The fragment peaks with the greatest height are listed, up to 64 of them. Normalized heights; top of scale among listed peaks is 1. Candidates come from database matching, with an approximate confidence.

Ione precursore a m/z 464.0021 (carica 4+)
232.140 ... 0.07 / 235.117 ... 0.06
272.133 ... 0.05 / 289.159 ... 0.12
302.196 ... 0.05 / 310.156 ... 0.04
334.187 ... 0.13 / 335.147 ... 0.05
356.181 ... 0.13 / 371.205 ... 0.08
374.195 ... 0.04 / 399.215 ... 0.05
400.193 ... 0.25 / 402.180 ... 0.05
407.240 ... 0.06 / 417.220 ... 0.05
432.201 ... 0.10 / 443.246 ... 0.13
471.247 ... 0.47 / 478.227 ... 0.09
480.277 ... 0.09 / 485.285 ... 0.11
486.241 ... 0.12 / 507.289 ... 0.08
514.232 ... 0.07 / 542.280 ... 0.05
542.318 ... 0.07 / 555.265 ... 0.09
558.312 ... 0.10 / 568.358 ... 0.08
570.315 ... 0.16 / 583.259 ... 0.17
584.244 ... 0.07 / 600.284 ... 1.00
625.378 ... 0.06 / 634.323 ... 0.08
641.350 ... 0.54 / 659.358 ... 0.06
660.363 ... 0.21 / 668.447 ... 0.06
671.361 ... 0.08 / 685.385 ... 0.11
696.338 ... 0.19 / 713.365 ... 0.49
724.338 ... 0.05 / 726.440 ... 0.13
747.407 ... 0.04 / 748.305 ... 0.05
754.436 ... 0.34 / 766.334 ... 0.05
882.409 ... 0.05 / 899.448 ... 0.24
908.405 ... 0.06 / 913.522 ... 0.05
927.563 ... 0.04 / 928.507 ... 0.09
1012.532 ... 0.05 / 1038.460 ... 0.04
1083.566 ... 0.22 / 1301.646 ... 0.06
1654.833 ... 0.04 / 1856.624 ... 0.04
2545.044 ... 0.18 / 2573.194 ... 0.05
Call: SLPHVHVALWINS(-18.01)QGGR
Confidence: good, 90%
Formula: C84H129N27O21; Monoisotopic mass: 1851.9856 Da; Precursor mass error: -3.4 ppm; Explained intensity: 57%; Backbone bonds with an ion: 10 of 16; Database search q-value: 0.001; Protein match: DNA polymerase alpha catalytic subunit (Pola1, P33609); Protein positions: 1155-1171; Taxon: Mus musculus; Observed mass: 1851.979 Da
Fragment ions: 232.140 y2; 289.159 y3; 417.220 y4; 486.241 y5; 600.284 y6; 713.365 y7; 899.448 y8; 1012.532 y9; 1083.566 y10; 671.361 b6; 272.133 y3-NH3; 400.193 y4-NH3; 583.259 y6-NH3; 696.338 y7-NH3; 235.117 int PH; 334.187 int PHV; 371.205 int ALW; 374.195 int HVH; 407.240 int VHVA; 471.247 int PHVH; 570.315 int PHVHV; 641.350 int PHVHVA

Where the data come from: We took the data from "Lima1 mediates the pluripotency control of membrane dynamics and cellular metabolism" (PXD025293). This one is from Mus musculus. The sample: treatment: proximity-dependent biotinylation of Lima1 interactors; extract: anti-biotin antibody enrichment of biotinylated peptides. Digestion enzyme: trypsin. Recorded on timsTOF Pro. Multiply charged fragments may be listed at their singly charged m/z, since the data were charge-deconvoluted.